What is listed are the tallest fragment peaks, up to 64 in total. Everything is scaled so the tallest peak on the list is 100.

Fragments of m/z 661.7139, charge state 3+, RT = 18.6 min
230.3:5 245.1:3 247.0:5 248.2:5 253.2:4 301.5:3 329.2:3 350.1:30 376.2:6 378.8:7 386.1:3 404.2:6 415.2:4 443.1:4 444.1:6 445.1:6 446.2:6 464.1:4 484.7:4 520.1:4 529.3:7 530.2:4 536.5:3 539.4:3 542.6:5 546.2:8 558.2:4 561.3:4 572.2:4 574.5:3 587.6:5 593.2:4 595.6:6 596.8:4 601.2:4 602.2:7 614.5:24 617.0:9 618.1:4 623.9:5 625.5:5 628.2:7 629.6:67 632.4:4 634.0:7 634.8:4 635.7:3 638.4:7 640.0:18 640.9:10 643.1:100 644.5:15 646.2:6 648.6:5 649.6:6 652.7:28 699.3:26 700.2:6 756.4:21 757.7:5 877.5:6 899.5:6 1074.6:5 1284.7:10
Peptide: [TMT6plex]-NVQQTVSAK[Acetyl]GPPEK[TMT6plex] 0.99
Error: -0.2 ppm
Explained intensity: 38%
Cleavages seen: 4 of 13
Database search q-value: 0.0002
From protein: Mediator of RNA polymerase II transcription subunit 6 (MED6, O75586)
Position in protein: 228-241
Taxon: Homo sapiens
Measured neutral mass: 1982.120 Da
Order not shown by the fragments: N1-V6, S7-A8, G10-E13
Peak labels:
643.1,y10 2+ or b10 2+
350.1,y4 2+ or b4 2+
699.3,y4 or b4
614.5,b9 2+
756.4,y5
1284.7,y10 or b10
529.3,b8 2+
899.5,b6
376.2,y1
415.2,a2

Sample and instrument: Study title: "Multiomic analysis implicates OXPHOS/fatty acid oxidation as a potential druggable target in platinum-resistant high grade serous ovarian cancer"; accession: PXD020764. The sample derives from Homo sapiens. Conditions of this sample: material: cells; health: high grade serous ovarian cancer; extract: acetyl-lysine peptide enrichment (acetylome); multiplexed conditions: cell line pairs (platinum-sensitive and resistant), carboplatin 8 h, 24 h or vehicle, plus bridge channel. The proteins had been digested by trypsin. The fragmentation method was CID, and the measurements were made on Orbitrap Fusion. Expect fragment mass errors of up to 0.5 m/z.